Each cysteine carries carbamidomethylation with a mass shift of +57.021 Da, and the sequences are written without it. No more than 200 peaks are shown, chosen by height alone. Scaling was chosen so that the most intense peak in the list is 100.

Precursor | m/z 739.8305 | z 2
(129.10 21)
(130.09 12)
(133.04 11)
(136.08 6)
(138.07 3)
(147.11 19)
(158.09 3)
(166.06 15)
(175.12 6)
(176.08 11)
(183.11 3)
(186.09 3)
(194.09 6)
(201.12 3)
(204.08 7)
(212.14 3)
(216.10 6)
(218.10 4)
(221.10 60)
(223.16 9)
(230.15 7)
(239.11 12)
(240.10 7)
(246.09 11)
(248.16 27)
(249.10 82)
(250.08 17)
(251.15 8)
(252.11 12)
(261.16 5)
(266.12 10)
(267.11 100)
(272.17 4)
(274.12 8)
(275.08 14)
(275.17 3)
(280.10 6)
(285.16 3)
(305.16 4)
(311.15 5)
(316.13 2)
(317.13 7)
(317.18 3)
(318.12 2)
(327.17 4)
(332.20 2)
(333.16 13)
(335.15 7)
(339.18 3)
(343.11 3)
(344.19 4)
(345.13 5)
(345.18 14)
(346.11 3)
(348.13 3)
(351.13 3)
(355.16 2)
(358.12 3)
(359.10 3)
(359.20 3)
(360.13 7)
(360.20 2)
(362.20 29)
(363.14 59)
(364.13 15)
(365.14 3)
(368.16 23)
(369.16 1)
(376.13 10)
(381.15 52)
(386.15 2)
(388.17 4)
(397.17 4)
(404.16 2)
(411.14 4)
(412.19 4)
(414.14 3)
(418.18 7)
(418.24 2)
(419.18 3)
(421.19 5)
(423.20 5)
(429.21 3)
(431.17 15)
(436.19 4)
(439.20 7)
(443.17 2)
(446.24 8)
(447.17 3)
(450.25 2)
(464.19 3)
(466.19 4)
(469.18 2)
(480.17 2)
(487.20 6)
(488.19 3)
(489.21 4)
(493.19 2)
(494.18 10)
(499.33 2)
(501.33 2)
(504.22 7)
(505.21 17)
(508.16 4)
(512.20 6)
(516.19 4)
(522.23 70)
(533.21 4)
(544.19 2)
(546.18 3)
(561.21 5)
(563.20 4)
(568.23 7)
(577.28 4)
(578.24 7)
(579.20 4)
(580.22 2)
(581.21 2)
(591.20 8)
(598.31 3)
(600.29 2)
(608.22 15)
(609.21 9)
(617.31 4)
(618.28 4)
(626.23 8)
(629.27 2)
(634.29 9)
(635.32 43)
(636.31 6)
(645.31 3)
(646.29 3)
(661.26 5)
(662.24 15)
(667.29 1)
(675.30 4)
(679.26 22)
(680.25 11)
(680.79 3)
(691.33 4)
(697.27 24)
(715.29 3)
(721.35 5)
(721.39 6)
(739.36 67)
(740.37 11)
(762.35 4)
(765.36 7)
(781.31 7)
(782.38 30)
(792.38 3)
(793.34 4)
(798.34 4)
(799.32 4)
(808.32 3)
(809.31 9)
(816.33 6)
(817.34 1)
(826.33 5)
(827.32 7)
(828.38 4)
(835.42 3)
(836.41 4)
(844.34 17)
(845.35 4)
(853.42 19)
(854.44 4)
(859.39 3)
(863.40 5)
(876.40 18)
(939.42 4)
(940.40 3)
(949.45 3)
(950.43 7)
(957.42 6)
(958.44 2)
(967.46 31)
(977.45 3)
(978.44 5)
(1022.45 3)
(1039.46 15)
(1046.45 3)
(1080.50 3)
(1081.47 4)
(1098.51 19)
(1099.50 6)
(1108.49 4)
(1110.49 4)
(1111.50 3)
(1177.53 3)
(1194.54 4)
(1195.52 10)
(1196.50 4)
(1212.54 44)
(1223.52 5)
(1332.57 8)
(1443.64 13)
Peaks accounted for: 147.11 = y1, 248.16 = y2, 362.20 = y3, 522.23 = y4, 635.32 = y5, 782.38 = y6, 853.42 = y7, 967.46 = y8, 1098.51 = y9, 1212.54 = y10, 675.30 = y11++, 267.11 = b2, 381.15 = b3, 512.20 = b4, 626.23 = b5, 697.27 = b6, 844.34 = b7, 957.42 = b8, 129.10 = y1-H2O, 130.09 = y1-NH3, 230.15 = y2-H2O, 344.19 = y3-H2O, 345.18 = y3-NH3, 504.22 = y4-H2O, 505.21 = y4-NH3, 617.31 = y5-H2O, 618.28 = y5-NH3, 765.36 = y6-NH3, 835.42 = y7-H2O, 836.41 = y7-NH3, 949.45 = y8-H2O, 950.43 = y8-NH3, 1080.50 = y9-H2O, 1081.47 = y9-NH3, 1194.54 = y10-H2O, 1195.52 = y10-NH3, 249.10 = b2-H2O, 363.14 = b3-H2O, 364.13 = b3-NH3, 494.18 = b4-H2O, 608.22 = b5-H2O, 609.21 = b5-NH3, 679.26 = b6-H2O, 680.25 = b6-NH3, 826.33 = b7-H2O, 827.32 = b7-NH3, 939.42 = b8-H2O, 940.40 = b8-NH3, 239.11 = a2, 158.09 = internal NA-CO, 186.09 = internal NA, 216.10 = internal NT, 218.10 = internal NM-CO, 246.09 = internal NM, 252.11 = internal HN, 261.16 = internal FL, 274.12 = internal LC, 275.08 = internal CN, 317.13 = internal MNA, 332.20 = internal AFL, 333.16 = internal NAF, 358.12 = internal CNT-H2O, 360.13 = internal NMN, 376.13 = internal CNT, 388.17 = internal LCN, 421.19 = internal FLC, 431.17 = internal NMNA, 446.24 = internal NAFL, 464.19 = internal MNAF, 489.21 = internal LCNT, 133.04 = C(cam) immonium
Candidate: EHNMNAFLCNTK 99%
Mods: only the fixed ones | Molecular formula: C61H95N19O20S2 | Error: +1.5 ppm | Explained intensity: 60% | Backbone bonds with an ion: 11 of 11 | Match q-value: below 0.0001 | Measured neutral mass: 1477.646 Da | Order not shown by the fragments: none

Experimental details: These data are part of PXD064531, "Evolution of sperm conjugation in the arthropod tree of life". Sample conditions: organism: Cuerna striata; material: spermatostyles (pooled from several males); extract: SDS-PAGE gel slice, in-gel tryptic digest; fraction: gel slice 3. The protease here was trypsin. Note that the instrument was Orbitrap Fusion Lumos.